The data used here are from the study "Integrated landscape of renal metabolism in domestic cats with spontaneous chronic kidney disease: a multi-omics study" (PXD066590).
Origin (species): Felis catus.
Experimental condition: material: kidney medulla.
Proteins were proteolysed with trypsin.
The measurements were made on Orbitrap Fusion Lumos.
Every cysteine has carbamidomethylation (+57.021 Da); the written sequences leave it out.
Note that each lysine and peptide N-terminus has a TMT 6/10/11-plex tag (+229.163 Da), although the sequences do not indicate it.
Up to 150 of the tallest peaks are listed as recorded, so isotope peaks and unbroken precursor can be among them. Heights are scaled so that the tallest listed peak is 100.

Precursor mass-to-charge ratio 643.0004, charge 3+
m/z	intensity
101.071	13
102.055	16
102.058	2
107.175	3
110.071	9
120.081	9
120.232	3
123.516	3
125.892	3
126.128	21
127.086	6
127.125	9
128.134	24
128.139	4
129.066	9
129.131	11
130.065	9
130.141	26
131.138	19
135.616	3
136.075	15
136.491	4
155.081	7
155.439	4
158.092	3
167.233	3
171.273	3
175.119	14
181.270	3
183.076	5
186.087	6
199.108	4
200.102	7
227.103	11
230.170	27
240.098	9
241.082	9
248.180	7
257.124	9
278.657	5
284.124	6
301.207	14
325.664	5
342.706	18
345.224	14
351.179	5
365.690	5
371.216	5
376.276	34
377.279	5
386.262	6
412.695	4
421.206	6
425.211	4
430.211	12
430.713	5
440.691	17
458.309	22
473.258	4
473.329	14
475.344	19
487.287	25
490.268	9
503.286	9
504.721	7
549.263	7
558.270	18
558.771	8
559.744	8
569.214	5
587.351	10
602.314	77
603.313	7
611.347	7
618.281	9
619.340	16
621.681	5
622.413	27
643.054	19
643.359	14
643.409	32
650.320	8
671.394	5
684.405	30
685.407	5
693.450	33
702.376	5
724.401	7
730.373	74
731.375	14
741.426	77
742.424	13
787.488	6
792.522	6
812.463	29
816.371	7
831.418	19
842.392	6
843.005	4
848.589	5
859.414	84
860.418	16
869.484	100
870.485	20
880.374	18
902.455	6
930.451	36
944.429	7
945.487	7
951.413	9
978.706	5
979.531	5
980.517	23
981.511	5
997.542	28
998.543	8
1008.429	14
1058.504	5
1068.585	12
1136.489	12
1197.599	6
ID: AWDQEAQGAGPELGLR - secure, 99%
Molecular formula: C81[13C]4H132N23[15N]O27
Theoretical neutral mass: 1925.9798 Da
Precursor error: -0.2 ppm
Matched intensity: 64%
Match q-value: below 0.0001
Protein: Aldehyde dehydrogenase family 16 member A1 (ALDH16A1, A0ABI7Z9S8)
Protein positions: 774-789
Neutral mass: 1925.979 Da
Stretches of unproven order: G14-L15
Assignments: 175.119 -> y1+ +R; 345.224 -> y3+ +GL; 458.309 -> y4+ +L; 587.351 -> y5+ +E; 684.405 -> y6+ +P; 342.706 -> y6++; 741.426 -> y7+ +G; 371.216 -> y7++; 812.463 -> y8+ +A; 869.484 -> y9+ +G; 997.542 -> y10+ +Q; 1068.585 -> y11+ +A; 301.207 -> b1+ +A; 487.287 -> b2+ +W; 602.314 -> b3+ +D; 730.373 -> b4+ +Q; 859.414 -> b5+ +E; 930.451 -> b6+ +A; 1058.504 -> b7+ +Q; 158.092 -> y1-NH3+; 724.401 -> y7-NH3+; 979.531 -> y10-H2O+; 980.517 -> y10-NH3+; 490.268 -> y10-H2O++; 842.392 -> b5-NH3+; 702.376 -> a4+; 831.418 -> a5+; 902.455 -> a6+; 127.086 -> int. GP-CO; 129.066 -> int. GA; 155.081 -> int. GP; 186.087 -> int. QG; 199.108 -> int. PE-CO; 200.102 -> int. AQ; 227.103 -> int. PE; 257.124 -> int. AQG; 284.124 -> int. GPE; 101.071 -> imm. Q; 102.055 -> imm. E; 230.170 -> whole tag; 126.128 -> reporter; 127.125 -> reporter; 128.134 -> reporter; 128.139 -> reporter; 129.131 -> reporter; 130.141 -> reporter; 131.138 -> reporter; 603.313 -> b3+ iso1; 685.407 -> y6+ iso1; 731.375 -> b4+ iso1; 742.424 -> y7+ iso1; 860.418 -> b5+ iso1; 870.485 -> y9+ iso1; 981.511 -> y10-NH3+ iso1; 998.543 -> y10+ iso1
Looks chimeric with: CLM[Oxidation]DDAGQVAFVK [z=3] - 376.276 -> y1+; 475.344 -> y2+; 503.286 -> b2+; 622.413 -> y3+; 650.320 -> b3+; 693.450 -> y4+; 792.522 -> y5+; 880.374 -> b5+; 951.413 -> b6+; 1008.429 -> b7+; 1136.489 -> b8+